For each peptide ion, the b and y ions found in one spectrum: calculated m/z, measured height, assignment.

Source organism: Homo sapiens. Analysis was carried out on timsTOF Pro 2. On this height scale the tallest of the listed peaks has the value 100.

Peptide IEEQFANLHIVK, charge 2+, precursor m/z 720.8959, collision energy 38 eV
1198.658 = 74 = y10+
1069.615 = 46 = y9+
941.557 = 69 = y8+
794.488 = 100 = y7+
723.451 = 15 = y6+
647.304 = 20 = b5+
609.408 = 75 = y5+
243.134 = 54 = b2+

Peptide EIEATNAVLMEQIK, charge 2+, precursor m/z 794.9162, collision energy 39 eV
1346.698 = 43 = y12+
1217.656 = 66 = y11+
1146.619 = 48 = y10+
1045.571 = 100 = y9+
941.494 = 73 = b9+
931.528 = 60 = y8+
860.491 = 55 = y7+
828.410 = 75 = b8+
761.423 = 77 = y6+
729.341 = 76 = b7+
648.339 = 82 = y5+
544.261 = 78 = b5+
443.214 = 58 = b4+
388.255 = 57 = y3+
372.177 = 78 = b3+

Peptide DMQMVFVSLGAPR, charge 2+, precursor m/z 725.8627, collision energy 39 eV
1204.651 = 17 = y11+
1076.592 = 32 = y10+
945.552 = 27 = y9+
851.379 = 21 = b7+
846.483 = 37 = y8+
752.311 = 35 = b6+
699.415 = 25 = y7+
605.242 = 27 = b5+
600.346 = 100 = y6+
513.314 = 25 = y5+
506.174 = 35 = b4+
400.230 = 21 = y4+
375.133 = 43 = b3+
343.209 = 51 = y3+
272.172 = 35 = y2+
247.075 = 38 = b2+

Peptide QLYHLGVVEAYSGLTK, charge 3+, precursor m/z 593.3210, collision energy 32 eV
1236.683 = 14 = y12+
1123.599 = 3 = y11+
1110.594 = 5 = b10+
1066.578 = 10 = y10+
1039.557 = 11 = b9+
967.509 = 33 = y9+
910.515 = 23 = b8+
868.441 = 59 = y8+
825.448 = 15 = y15++
811.446 = 60 = b7+
768.906 = 11 = y14++
739.398 = 80 = y7+
712.378 = 44 = b6+
709.359 = 9 = b13++
687.375 = 2 = y13++
668.361 = 100 = y6+
655.356 = 11 = b5+
637.332 = 1 = b11++
555.801 = 14 = b10++
542.272 = 21 = b4+
520.282 = 28 = b9++
505.298 = 71 = y5+
484.258 = 14 = y9++
455.761 = 9 = b8++
418.266 = 63 = y4+
406.227 = 14 = b7++
361.245 = 10 = y3+
356.692 = 16 = b6++
334.684 = 13 = y6++
328.182 = 12 = b5++
248.160 = 32 = y2+
242.150 = 20 = b2+

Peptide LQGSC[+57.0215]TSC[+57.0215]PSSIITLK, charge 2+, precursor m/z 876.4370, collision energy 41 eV
1605.761 = 29 = b15+
1510.724 = 48 = y14+
1453.703 = 28 = y13+
1366.671 = 23 = y12+
1206.640 = 54 = y11+
1105.592 = 26 = y10+
1018.560 = 44 = y9+
991.397 = 38 = b9+
894.344 = 43 = b8+
858.529 = 82 = y8+
761.477 = 47 = y7+
734.314 = 76 = b7+
674.445 = 51 = y6+
647.282 = 65 = b6+
546.234 = 47 = b5+
474.329 = 48 = y4+
386.203 = 54 = b4+
361.245 = 100 = y3+
242.150 = 76 = b2+

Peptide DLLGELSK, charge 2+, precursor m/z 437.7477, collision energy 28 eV
759.461 = 18 = y7+
646.377 = 100 = y6+
641.350 = 16 = b6+
533.293 = 62 = y5+
476.271 = 17 = y4+
347.229 = 21 = y3+
234.145 = 29 = y2+
229.118 = 19 = b2+

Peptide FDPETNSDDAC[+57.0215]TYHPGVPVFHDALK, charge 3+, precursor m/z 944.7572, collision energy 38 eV
1343.098 = 22 = y24++
1285.584 = 50 = y23++
1252.442 = 34 = b11+
1237.058 = 45 = y22++
1179.652 = 42 = y11+
1172.537 = 54 = y21++
1092.412 = 10 = b10+
963.962 = 50 = y17++
926.509 = 59 = y8+
791.321 = 42 = b7+
790.915 = 49 = y14++
590.330 = 100 = y11++
489.198 = 35 = b4+

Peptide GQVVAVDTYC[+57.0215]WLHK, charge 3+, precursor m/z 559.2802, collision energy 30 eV
1122.504 = 59 = y8+
1007.477 = 29 = y7+
906.429 = 52 = y6+
745.877 = 9 = y12++
743.366 = 94 = y5+
696.342 = 54 = y11++
646.808 = 80 = y10++
583.335 = 24 = y4+
561.755 = 54 = y8++
455.261 = 29 = b5+
453.718 = 100 = y6++
285.156 = 61 = b3+

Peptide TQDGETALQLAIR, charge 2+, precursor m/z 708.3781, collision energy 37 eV
1314.701 = 17 = y12+
1186.643 = 91 = y11+
1128.553 = 47 = b11+
1071.616 = 52 = y10+
1014.594 = 48 = y9+
944.432 = 36 = b9+
885.552 = 100 = y8+
816.373 = 59 = b8+
784.504 = 80 = y7+
713.467 = 51 = y6+
703.289 = 55 = b7+
632.252 = 55 = b6+
600.383 = 79 = y5+
531.205 = 53 = b5+
472.324 = 35 = y4+
359.240 = 60 = y3+
345.140 = 73 = b3+
288.203 = 76 = y2+
230.114 = 88 = b2+

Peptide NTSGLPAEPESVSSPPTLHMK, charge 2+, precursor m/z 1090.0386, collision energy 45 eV
1269.596 = 12 = b13+
1096.582 = 43 = y10+
823.449 = 47 = y7+
770.368 = 40 = b8+
641.325 = 43 = b7+
473.235 = 73 = b5+
415.212 = 43 = y3+
360.151 = 100 = b4+

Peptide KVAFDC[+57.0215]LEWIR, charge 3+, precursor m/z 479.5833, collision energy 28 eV
963.460 = 33 = b8+
834.418 = 46 = b7+
721.334 = 67 = b6+
716.409 = 50 = y5+
603.325 = 80 = y4+
575.273 = 55 = b9++
561.303 = 35 = b5+
482.234 = 58 = b8++
474.282 = 83 = y3+
446.276 = 40 = b4+
288.203 = 100 = y2+

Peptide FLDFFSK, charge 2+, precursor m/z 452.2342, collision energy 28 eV
756.393 = 100 = y6+
643.309 = 80 = y5+
528.282 = 47 = y4+
523.255 = 75 = b4+
381.213 = 53 = y3+
376.187 = 99 = b3+
261.160 = 50 = b2+
234.145 = 70 = y2+

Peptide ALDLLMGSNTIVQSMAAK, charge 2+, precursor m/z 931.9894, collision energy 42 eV
1337.655 = 25 = y13+
1228.661 = 17 = b12+
1206.615 = 23 = y12+
1149.593 = 23 = y11+
1062.561 = 12 = y10+
1016.508 = 50 = b10+
948.518 = 29 = y9+
847.471 = 27 = y8+
801.417 = 45 = b8+
734.387 = 52 = y7+
714.385 = 3 = b7+
657.364 = 45 = b6+
635.318 = 34 = y6+
526.324 = 40 = b5+
507.260 = 32 = y5+
420.228 = 33 = y4+
413.239 = 100 = b4+
300.155 = 28 = b3+
289.187 = 31 = y3+

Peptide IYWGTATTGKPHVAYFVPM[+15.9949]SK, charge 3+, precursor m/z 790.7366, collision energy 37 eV
1291.650 = 36 = y11+
1057.539 = 47 = y9+
1047.527 = 85 = y19++
958.470 = 82 = y8+
954.488 = 74 = y18++
925.977 = 68 = y17++
875.453 = 62 = y16++
839.935 = 92 = y15++
793.388 = 52 = b7+
789.411 = 74 = y14++
738.887 = 77 = y13++
724.370 = 52 = y6+
706.870 = 89 = b13++
692.340 = 52 = b6+
621.303 = 24 = b5+
478.233 = 90 = y4+
463.234 = 100 = b3+
277.155 = 68 = b2+